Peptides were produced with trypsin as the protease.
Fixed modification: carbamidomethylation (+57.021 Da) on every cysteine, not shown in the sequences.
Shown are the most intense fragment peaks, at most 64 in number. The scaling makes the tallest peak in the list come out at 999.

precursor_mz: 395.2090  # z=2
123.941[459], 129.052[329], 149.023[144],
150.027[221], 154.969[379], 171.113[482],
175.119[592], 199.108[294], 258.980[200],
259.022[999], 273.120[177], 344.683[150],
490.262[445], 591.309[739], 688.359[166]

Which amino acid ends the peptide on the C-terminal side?
Arginine (R).

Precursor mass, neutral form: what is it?
The value is 788.403 Da, the product of (m/z − 1.00728) and 2.

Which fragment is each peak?
a2 = 171.113, y1 = 175.119, b2 = 199.108, y2-NH3 = 273.120, y6(2+) = 344.683, y4 = 490.262, y5 = 591.309, y6 = 688.359

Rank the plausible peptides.
TPTTVDR [0.99]

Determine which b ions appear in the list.
b2.